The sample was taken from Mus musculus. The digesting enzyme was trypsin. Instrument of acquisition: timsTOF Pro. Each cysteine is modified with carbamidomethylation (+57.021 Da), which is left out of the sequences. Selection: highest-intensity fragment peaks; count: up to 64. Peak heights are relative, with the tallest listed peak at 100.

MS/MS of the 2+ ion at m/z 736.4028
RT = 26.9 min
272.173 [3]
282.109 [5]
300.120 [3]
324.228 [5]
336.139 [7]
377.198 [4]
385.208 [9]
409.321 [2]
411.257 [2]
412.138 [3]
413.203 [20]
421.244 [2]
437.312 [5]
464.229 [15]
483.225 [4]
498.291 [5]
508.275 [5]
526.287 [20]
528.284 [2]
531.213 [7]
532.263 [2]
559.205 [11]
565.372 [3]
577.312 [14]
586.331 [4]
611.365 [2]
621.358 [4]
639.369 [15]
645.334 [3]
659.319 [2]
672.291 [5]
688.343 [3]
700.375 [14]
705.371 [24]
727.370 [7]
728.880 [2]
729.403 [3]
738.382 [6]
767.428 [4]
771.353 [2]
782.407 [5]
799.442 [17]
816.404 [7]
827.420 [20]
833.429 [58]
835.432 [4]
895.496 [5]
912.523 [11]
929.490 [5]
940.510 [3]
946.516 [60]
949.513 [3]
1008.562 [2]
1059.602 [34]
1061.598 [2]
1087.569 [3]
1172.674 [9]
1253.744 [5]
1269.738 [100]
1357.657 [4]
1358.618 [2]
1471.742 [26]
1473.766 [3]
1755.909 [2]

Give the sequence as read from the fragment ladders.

The precursor ion at m/z 736.4028 carries charge 2+, so its neutral mass is 1470.791 Da.

y series | from C-terminus | start H2O + H+ (19.018):
y? 377.198: +358.180 = an open gap
y? 464.229: +87.031 = S
y? 577.312: +113.083 = L/I
y? 705.371: +128.059 = Q
y? 833.429: +128.058 = Q
y? 946.516: +113.087 = L/I
y? 1059.602: +113.086 = L/I
y? 1172.674: +113.072 = L/I
y? 1269.738: +97.064 = P
Remainder from the last y ion to MH+: 202.06 = a mass that would fit A + M, or D + S

Here is the b series, read from the N-terminus and starting from a proton (1.007):
b? 300.120: +299.113 = an open gap
b? 413.203: +113.083 = L/I
b? 526.287: +113.084 = L/I
b? 639.369: +113.082 = L/I
b? 767.428: +128.059 = Q
b? 895.496: +128.068 = Q
b? 1008.562: +113.066 = L/I

These singly charged ions give only part of the sequence: <202.06>PLLLQQLS<358.180>. Any L could be I.

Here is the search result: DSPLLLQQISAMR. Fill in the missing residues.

DS accounts for the 202.06 gap (calc. 202.059).
AMR accounts for the 358.180 gap (calc. 358.179).
Peptide mass: 1470.786 Da (calculated).

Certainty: very high
Explained peaks: b3-H2O (282.109); b3 (300.120); int(PLL) (324.228); y3 (377.198); a4 (385.208); int(SPLL) (411.257); b4 (413.203); int(PLLL) (437.312); y4 (464.229); a5 (498.291); b5-H2O (508.275); b5 (526.287); int(PLLLQ) (565.372); y5 (577.312); b6-H2O (621.358); b6 (639.369); y6-NH3 (688.343); y6 (705.371); b7 (767.428); y7-NH3 (816.404); y7 (833.429); b8 (895.496); y8-NH3 (929.490); y8 (946.516); b9 (1008.562); y9 (1059.602); y10 (1172.674); y11 (1269.738)